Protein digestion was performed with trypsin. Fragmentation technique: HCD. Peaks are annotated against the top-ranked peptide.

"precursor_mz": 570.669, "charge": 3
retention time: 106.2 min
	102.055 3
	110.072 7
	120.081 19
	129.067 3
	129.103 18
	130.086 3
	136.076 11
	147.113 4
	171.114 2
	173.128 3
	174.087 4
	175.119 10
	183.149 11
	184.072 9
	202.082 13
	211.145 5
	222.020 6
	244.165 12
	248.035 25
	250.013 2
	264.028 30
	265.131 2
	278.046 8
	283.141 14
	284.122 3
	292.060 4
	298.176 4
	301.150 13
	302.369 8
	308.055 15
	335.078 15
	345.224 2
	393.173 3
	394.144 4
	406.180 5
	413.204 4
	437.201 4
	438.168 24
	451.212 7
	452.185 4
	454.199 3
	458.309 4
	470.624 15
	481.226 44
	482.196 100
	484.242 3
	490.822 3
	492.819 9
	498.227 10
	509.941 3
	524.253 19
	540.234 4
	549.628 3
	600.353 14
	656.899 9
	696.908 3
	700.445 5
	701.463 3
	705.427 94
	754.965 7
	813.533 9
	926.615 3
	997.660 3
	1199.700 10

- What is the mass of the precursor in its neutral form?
  Using (m/z − 1.00728) × 3, the mass is 1708.985 Da.

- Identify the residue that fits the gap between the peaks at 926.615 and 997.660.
  Observed 71.045, residue mass 71.037, matched to alanine (A).

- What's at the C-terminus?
  R = arginine.

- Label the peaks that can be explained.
  175.119 -> y1 | 345.224 -> y3 | 458.309 -> y4 | 700.445 -> y6 | 813.533 -> y7 | 926.615 -> y8 | 997.660 -> y9 | 1199.700 -> y11 | 600.353 -> y11++ | 656.899 -> y12++ | 705.427 -> y13++ | 470.624 -> y13+++ | 754.965 -> y14++ | 202.082 -> b2 | 301.150 -> b3 | 696.908 -> y13-NH3++ | 184.072 -> b2-H2O | 283.141 -> b3-H2O | 284.122 -> b3-NH3 | 174.087 -> a2 | 298.176 -> internal PLS | 413.204 -> internal PLSD | 484.242 -> internal PLSDA

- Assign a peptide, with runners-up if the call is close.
  NSVPLSDALLNKLIGR
P(correct): 99%